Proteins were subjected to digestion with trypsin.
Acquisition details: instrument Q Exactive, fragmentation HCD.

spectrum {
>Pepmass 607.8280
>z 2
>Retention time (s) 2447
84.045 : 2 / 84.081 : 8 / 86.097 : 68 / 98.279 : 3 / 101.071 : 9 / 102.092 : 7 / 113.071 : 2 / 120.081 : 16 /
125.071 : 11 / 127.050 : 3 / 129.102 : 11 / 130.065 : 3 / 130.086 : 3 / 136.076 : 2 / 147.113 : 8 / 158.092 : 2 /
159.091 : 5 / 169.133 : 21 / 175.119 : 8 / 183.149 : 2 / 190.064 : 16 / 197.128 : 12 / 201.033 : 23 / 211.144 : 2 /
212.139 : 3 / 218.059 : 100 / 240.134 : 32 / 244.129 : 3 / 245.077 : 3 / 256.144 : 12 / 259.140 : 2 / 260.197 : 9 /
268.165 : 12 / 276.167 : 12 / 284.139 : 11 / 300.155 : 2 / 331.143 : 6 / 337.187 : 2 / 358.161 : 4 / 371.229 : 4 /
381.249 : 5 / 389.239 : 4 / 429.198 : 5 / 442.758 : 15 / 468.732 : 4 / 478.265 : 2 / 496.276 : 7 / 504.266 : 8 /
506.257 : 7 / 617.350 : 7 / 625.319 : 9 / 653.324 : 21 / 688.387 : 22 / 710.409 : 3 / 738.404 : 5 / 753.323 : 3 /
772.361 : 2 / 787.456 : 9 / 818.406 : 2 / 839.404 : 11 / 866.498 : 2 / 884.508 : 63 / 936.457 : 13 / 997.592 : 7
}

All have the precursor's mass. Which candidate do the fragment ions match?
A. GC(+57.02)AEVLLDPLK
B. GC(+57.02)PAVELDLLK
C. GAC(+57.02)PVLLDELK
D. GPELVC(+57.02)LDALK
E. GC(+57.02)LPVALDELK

The peptide is GC(+57.02)LPVALDELK (E). Compare the matched b and y ions: 4 for A, 4 for B, 5 for C, 3 for D and 12 for E.

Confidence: 0.99
Peak labels: 84.045 is immonium E-18, 84.081 is immonium K-17, 86.097 is immonium L/I, 129.102 is y(1)-18, 130.086 is y(1)-17, 147.113 is y(1), 169.133 is int(PV-28), 183.149 is int(LP-28), 190.064 is a(2), 197.128 is int(PV), 211.144 is int(LP), 218.059 is b(2), 245.077 is int(DE), 260.197 is y(2), 268.165 is int(PVA), 300.155 is int(ALD), 331.143 is b(3), 358.161 is int(LDE), 371.229 is y(3)-18, 381.249 is int(LPVA), 389.239 is y(3), 429.198 is int(ALDE), 442.758 is y(8)^2, 496.276 is int(PVALD), 504.266 is y(4), 617.350 is y(5), 625.319 is int(PVALDE), 688.387 is y(6), 787.456 is y(7), 866.498 is y(8)-18, 884.508 is y(8), 997.592 is y(9)